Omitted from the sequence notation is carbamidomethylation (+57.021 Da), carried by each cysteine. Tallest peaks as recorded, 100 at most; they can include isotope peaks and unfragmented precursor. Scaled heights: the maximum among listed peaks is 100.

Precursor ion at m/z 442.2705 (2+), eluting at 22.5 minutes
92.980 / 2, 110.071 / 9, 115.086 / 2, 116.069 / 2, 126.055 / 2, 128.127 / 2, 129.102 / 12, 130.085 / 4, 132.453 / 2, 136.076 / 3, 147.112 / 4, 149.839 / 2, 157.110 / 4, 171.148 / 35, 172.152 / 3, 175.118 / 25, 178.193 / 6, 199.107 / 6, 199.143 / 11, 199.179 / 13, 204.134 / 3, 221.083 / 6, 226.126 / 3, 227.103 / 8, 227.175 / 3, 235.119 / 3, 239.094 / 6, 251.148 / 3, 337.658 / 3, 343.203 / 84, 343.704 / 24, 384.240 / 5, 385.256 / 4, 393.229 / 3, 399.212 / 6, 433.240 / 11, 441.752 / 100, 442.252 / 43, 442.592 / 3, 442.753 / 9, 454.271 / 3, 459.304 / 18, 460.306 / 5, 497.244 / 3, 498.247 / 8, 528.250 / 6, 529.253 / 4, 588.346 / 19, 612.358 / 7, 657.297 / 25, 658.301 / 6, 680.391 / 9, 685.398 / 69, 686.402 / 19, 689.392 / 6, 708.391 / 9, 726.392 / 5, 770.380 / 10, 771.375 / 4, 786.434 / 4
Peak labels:
mz,ion
175.118,y1 +R
459.304,y4 +GVK
588.346,y5 +E
685.398,y6 +P
343.203,y6^2+
199.143,b2 +VV
157.110,y1-H2O
385.256,y3-NH3
171.148,a2
199.107,PE-CO internal
227.103,PE internal
172.152,a2 13C
343.704,y6^2+ 13C
460.306,y4 13C
686.402,y6 13C
Candidates, best first:
1) VVPEGVKR (probable)
Modifications: none | Formula: C39H70N12O11 | Calculated monoisotopic mass: 882.5287 Da | Error: -2.5 ppm | Share of listed intensity explained: 46% | Cleavages seen: 4 of 7 | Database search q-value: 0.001 | Protein: Complement C5 (C5, P01031) | Residues: 929-936 | Protein's organism: Homo sapiens | Precursor neutral mass: 882.526 Da | Residues the ladder does not order: G5-K7
Probable second peptide in the scan: LLEEHSR/2 at m/z 442.23, with b2 227.175, y3 399.212, y4 528.250, y5 657.297, y6 770.380

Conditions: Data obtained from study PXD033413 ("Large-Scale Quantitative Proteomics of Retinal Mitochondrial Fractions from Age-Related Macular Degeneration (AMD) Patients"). Sample origin: Homo sapiens. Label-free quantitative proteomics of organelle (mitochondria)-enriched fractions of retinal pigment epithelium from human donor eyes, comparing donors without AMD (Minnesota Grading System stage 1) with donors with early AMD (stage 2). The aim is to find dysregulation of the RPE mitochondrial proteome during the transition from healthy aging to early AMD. Sample details: material: retinal pigment epithelium, organelle-enriched fraction; clinical group: early AMD (Minnesota Grading System stage 2). Digestion: trypsin. The peptides were measured on Orbitrap Fusion Lumos.